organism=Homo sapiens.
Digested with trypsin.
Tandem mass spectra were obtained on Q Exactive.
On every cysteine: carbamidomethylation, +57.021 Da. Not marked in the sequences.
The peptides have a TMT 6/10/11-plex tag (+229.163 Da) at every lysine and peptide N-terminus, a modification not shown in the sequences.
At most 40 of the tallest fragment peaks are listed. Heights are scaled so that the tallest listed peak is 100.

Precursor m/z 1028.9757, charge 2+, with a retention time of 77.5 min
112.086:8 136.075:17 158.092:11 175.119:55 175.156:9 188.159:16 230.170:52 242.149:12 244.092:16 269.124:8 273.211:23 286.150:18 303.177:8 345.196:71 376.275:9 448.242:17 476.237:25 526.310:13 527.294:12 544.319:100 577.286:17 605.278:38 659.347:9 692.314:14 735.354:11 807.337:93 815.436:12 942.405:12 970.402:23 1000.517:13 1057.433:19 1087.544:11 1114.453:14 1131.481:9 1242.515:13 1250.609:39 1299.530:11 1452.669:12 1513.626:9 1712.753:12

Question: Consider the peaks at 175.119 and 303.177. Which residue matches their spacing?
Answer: Peak-to-peak difference 128.058; matches glutamine (Q), residue mass 128.059.

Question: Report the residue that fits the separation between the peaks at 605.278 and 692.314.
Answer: Difference 87.036, in line with serine (S) (residue mass 87.032).

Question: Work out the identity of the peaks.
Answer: y4 (544.319), b5 (807.337), b1 (345.196), y1 (175.119), intact tag (230.170), y11 (1250.609), b3 (605.278), b2 (476.237), b6 (970.402), b7 (1057.433), y2-NH3 (286.150), Y immonium (136.075), a2 (448.242), a3 (577.286), int DQ (244.092), b8 (1114.453), b4 (692.314), y4-H2O (526.310), b9 (1242.515), y9 (1000.517), y7 (815.436), a6 (942.405), y4-NH3 (527.294), y13 (1452.669), int QL (242.149), y15 (1712.753), y1-NH3 (158.092), b10 (1299.530), y10 (1087.544), b12 (1513.626), y5 (659.347), y2 (303.177), R-NH3 immonium (112.086)

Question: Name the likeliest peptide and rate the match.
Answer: DMESDYSGQGVDQLQR
Confidence: secure

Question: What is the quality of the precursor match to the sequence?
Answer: The expected m/z is 1028.9758, making the error -0.1 ppm.